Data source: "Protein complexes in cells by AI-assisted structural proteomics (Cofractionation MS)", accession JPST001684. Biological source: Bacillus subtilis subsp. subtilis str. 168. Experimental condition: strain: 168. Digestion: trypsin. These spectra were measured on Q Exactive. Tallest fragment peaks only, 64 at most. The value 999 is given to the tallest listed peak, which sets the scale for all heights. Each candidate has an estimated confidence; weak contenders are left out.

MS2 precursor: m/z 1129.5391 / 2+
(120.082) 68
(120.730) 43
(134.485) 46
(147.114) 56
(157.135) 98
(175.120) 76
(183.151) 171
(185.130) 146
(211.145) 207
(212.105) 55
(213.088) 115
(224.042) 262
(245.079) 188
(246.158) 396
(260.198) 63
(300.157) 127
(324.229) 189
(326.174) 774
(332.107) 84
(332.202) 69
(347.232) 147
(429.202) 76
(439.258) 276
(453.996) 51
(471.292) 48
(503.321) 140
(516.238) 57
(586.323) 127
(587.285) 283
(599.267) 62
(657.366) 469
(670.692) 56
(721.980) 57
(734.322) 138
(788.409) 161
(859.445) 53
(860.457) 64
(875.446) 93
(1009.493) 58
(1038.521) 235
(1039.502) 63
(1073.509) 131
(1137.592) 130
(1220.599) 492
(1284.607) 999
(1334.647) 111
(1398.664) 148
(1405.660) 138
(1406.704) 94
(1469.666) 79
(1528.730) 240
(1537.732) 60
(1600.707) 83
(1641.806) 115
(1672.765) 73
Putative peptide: AIDESTIDEFVYENEGVSLK
How sure: confident, 99%
Formula: C99H152N22O38
Share of listed intensity explained: 21%
Protein: Biotin carboxyl carrier protein of acetyl-CoA carboxylase (accB, P49786)
Residues: 13-32
Precursor neutral mass: 2257.064 Da
Order taken from the database: A1-I2, D8-F10, E13-E15, G16-V17
Peak annotations: 1528.730: y13; 1038.521: y9; 347.232: y3; 185.130: b2; 503.321: y5; 1137.592: y10; 300.157: b3; 1641.806: y14; 157.135: a2; 875.446: y8; 429.202: b4; 120.082: immonium F; 260.198: y2; 599.267: b6-18; 516.238: b5; 147.114: y1
Likely also present: DPIIFAMANPNPEIM[Oxidation]PEDAR [z=2] - 175.120: y1; 213.088: b2; 246.158: y2; 326.174: b3; 439.258: b4; 587.285: y5; 657.366: b6; 734.322: y6; 788.409: b7; 859.445: b8; 1073.509: y9; 1284.607: y11